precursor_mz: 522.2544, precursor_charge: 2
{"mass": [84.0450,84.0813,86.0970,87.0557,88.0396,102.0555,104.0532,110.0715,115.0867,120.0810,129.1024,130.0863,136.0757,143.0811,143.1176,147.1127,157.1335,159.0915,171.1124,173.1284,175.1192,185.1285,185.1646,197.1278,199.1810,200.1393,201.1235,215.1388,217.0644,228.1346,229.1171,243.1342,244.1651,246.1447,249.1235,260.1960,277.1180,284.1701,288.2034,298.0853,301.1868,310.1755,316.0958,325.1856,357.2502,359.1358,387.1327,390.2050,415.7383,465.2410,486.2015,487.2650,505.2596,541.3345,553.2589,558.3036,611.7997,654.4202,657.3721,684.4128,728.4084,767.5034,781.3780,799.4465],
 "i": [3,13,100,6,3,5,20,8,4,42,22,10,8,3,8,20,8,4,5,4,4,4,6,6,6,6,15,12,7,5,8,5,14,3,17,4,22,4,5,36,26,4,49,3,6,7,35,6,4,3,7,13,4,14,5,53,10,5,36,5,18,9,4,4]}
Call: C(pyrocam)TAAVAWGPK (0.75)
Precursor neutral mass: 1042.494 Da
Matched peaks: 558.3036 y(5), 316.0958 b(3), 298.0853 b(3)-18, 657.3721 y(6), 387.1327 b(4), 301.1868 y(3), 129.1024 y(1)-18, 147.1127 y(1), 728.4084 y(7), 244.1651 y(2), 487.2650 y(4), 84.0813 immonium K-17, 130.0863 y(1)-17, 143.1176 internal AV-28, 359.1358 a(4), 486.2015 b(5), 217.0644 a(2), 171.1124 internal AV, 159.0915 immonium W, 799.4465 y(8), 115.0867 internal AA-28, 143.0811 internal AA

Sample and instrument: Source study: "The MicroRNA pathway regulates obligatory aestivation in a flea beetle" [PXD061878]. The sample material stems from Psylliodes chrysocephalus. Sample details: material: whole body, adult females (pool of 4). Proteins were subjected to digestion with trypsin. Spectra were recorded on Q Exactive using HCD fragmentation.